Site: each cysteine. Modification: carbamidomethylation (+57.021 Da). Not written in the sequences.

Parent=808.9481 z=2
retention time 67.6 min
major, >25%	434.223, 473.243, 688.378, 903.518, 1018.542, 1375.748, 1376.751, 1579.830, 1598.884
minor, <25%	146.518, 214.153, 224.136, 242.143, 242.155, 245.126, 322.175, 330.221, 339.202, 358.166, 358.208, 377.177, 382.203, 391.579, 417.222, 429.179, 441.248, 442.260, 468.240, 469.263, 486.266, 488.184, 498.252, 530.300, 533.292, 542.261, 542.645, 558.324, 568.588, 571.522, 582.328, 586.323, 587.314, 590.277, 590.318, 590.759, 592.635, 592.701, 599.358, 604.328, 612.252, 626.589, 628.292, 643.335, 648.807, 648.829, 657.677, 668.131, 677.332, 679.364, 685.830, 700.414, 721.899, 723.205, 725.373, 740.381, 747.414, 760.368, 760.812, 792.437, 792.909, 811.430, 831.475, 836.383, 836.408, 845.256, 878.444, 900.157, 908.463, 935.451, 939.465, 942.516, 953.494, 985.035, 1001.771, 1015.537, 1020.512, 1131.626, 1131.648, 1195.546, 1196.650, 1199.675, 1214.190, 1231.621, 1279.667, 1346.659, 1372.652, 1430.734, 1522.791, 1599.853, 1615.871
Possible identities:
#1 QLPFIDISVAVATDK (near certain, 99%)
Mods: none
Elemental formula: C74H121N17O23
Monoisotopic mass: 1615.8821 Da
Error: -0.3 ppm
Backbone bonds with an ion: 8 of 14
Species: Homo sapiens
Neutral mass: 1615.882 Da
Fragment ions: 434.22 -> y4, 533.29 -> y5, 604.33 -> y6, 903.52 -> y9, 1018.54 -> y10, 1131.63 -> y11, 1375.75 -> y13, 688.38 -> y13^2, 242.16 -> b2, 339.20 -> b3, 486.27 -> b4, 599.36 -> b5, 586.32 -> y6-H2O, 587.31 -> y6-NH3, 679.36 -> y13-H2O^2, 224.14 -> b2-H2O, 322.18 -> b3-NH3, 582.33 -> b5-NH3, 214.15 -> a2, 473.24 -> int PFID, 1376.75 -> y13 13C

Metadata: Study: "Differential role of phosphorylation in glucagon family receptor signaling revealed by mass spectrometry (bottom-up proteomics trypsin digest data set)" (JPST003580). The sample was sourced from Homo sapiens. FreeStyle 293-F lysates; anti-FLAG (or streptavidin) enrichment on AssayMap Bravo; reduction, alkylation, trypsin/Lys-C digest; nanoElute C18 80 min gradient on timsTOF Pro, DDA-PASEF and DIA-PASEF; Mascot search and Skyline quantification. Sample conditions: strain: FreeStyle 293-F; material: cells; treatment: GIP (1-42); dose: 1 µM; time: 10 min. Digestion was done with trypsin.